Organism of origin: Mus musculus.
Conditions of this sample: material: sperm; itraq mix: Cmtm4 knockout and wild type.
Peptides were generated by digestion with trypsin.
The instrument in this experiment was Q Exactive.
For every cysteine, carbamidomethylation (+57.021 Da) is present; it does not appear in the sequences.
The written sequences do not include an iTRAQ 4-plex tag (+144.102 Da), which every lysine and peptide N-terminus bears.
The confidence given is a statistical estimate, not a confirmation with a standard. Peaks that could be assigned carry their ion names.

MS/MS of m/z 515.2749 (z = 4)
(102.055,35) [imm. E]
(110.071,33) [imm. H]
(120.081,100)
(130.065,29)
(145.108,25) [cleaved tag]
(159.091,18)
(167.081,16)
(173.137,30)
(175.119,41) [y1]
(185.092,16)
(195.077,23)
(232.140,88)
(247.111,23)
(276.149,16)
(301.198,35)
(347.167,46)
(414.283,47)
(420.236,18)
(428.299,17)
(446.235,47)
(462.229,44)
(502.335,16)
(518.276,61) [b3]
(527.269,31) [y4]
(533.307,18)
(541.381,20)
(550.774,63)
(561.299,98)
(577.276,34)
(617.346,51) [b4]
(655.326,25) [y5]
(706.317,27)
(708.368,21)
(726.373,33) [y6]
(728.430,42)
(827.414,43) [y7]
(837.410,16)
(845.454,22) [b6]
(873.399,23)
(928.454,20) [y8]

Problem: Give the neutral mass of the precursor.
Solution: A neutral mass of 2057.070 Da follows from (m/z − 1.00728) × 4.

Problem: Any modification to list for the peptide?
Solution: Negative.

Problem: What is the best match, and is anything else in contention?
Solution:
* IMEVIDAITTTAQSHQR 98%

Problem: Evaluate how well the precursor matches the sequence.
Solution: The error is +0.4 ppm relative to the theoretical m/z of 515.2747.